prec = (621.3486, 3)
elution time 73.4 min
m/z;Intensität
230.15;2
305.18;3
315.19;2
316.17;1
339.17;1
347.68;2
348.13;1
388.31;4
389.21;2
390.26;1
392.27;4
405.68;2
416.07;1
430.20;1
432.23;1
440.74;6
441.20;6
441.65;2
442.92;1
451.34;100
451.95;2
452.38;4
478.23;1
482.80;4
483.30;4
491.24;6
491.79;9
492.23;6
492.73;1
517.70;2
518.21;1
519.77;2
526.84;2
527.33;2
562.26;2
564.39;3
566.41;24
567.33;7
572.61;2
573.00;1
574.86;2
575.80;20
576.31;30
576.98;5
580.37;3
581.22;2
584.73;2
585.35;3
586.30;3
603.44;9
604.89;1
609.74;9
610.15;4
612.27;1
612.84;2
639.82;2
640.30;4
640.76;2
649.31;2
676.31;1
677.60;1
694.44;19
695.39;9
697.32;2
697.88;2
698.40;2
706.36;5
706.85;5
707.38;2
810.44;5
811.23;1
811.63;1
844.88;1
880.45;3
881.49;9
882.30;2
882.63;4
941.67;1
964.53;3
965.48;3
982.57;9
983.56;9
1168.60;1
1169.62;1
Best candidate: [TMTpro]-TAYGLATWQDK[TMTpro], near certain
Modifications: a TMTpro tag on the N-terminus and a TMTpro tag on K11
Monoisotopic mass: 1861.0231 Da
Matched intensity: 53%
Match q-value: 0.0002
Source protein: BPP domain-containing protein (KY5_6574, A0A291QJ39)
Location: 184-194
Taxon: Streptomyces formicae
Measured neutral mass: 1861.024 Da
Ions assigned: 347.68 y3²⁺; 440.74 y4²⁺; 451.34 y1; 491.24 y5²⁺; 526.84 y6²⁺; 566.41 y2; 567.33 y2 isotope; 575.80 b8-H2O²⁺; 639.82 b9-H2O²⁺; 640.30 b3; 694.44 y3; 695.39 y3 isotope; 706.36 b10²⁺; 810.44 b5; 880.45 y4; 881.49 b6; 882.30 b6 isotope; 982.57 b7

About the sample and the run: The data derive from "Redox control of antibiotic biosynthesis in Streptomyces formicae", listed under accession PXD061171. Material from Streptomyces formicae was analysed. Sample conditions: material: whole-cell biomass; medium: SFM agar; time: 5 days growth. Cleavage enzyme: trypsin. Measured on Orbitrap Eclipse (CID). The fragment scans are low resolution (about ±0.5 m/z).